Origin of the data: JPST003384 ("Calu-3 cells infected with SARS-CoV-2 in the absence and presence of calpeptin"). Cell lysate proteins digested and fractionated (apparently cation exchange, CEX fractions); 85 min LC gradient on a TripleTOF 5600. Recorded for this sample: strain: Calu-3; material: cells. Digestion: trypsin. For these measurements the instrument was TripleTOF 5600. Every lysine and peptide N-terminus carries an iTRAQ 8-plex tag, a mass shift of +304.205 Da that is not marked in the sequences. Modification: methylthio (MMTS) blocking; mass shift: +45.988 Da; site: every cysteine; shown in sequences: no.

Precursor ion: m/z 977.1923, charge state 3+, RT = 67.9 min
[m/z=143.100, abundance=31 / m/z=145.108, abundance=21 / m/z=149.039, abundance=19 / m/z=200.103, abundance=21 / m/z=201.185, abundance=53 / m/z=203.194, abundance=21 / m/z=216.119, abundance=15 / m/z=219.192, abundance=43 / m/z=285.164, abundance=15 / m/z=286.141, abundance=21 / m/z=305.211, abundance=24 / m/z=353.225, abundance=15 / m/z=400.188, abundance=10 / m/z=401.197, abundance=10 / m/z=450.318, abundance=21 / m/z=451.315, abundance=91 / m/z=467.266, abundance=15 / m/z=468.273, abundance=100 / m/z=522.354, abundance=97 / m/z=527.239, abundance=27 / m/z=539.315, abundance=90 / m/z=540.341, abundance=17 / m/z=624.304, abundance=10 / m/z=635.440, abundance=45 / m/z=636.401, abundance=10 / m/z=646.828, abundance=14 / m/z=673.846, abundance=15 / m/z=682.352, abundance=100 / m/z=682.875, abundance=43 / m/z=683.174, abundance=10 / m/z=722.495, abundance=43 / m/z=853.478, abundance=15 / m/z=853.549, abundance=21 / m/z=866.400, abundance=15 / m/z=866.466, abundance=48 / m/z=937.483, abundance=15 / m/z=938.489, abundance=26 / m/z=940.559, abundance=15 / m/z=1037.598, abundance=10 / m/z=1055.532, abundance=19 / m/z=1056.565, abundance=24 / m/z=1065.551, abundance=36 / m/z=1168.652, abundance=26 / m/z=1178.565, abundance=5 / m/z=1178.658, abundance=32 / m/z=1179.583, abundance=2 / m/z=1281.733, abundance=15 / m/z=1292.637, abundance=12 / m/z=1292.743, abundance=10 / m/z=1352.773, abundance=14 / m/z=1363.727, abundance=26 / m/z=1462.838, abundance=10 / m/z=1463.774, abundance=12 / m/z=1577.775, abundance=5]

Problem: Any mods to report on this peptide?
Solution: No modifications to list.

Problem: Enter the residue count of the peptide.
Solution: A total of 22 residues.

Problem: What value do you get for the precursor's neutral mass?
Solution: 2928.555 Da, the result of (m/z minus 1.00728) times 3.

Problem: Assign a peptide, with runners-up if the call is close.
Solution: YAPTEAQLNAVDALIDSMSLAK - 0.99

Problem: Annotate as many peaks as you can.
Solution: int AQ (200.103), int AVD (286.141), tag ion (305.211), y4-NH3 2+ (353.225), y1 (451.315), b1 (468.273), y2 (522.354), b2 (539.315), y3 (635.440), b5 (866.466), b6 (937.483), y6 (940.559), b7 (1065.551), y8 (1168.652), b8 (1178.658), y9 (1281.733), y10 (1352.773), b10 (1363.727)

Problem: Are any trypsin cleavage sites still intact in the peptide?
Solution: No site was missed.

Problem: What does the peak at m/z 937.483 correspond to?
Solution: m/z 937.483 is due to b6, that is, the first 6 residues (YAPTEA), charge 1+.

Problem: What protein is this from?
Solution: X-ray repair cross-complementing protein 5 (XRCC5, P13010), residues 444 to 465.

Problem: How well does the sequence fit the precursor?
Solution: The error is -6.0 ppm, given a calculated m/z of 977.1982.